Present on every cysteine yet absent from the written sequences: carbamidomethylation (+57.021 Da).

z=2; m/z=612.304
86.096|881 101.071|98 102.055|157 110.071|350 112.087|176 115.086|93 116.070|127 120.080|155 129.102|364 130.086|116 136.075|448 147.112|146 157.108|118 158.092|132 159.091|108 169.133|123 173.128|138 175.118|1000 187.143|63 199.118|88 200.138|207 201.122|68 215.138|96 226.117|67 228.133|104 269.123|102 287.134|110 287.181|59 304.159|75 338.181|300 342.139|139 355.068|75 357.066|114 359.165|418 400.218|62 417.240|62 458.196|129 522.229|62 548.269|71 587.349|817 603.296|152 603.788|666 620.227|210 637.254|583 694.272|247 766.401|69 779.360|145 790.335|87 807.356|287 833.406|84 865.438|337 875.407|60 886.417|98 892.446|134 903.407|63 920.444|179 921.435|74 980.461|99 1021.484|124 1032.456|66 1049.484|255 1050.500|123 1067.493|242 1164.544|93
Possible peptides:
#1 RSDYDGLLER, probability 0.99
Modifications: none
Formula: C51H82N16O19
Theoretical neutral mass: 1222.5942 Da
Share of listed intensity explained: 68%
Backbone bonds with an ion: 9 of 9
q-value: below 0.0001
Interpreted peaks:
86.10: imm(L/I)
102.06: imm(E)
112.09: imm(R-NH3)
136.08: imm(Y)
157.11: y1-H2O
158.09: y1-NH3
175.12: y1
287.13: y2-NH3
304.16: y2
342.14: b3-NH3
359.17: b3
400.22: y3-NH3
417.24: y3
522.23: b4
587.35: y5
603.30: prec-H2O++
603.79: prec-NH3++
620.23: b5-NH3
637.25: b5
694.27: b6
779.36: a7
790.34: b7-NH3
807.36: b7
865.44: y7
892.45: a8
903.41: b8-NH3
920.44: b8
980.46: y8
1021.48: a9
1032.46: b9-NH3
1049.48: b9
1067.49: y9

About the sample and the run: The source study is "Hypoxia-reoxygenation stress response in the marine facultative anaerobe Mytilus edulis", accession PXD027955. Taxonomy: Mytilus edulis. Conditions of this sample: material: digestive gland mitochondria; extract: phosphoprotein enrichment; treatment: hypoxia-reoxygenation (10 min anoxia, 15 min reoxygenation). Proteolytic enzyme: trypsin. The measurements were made on Q Exactive.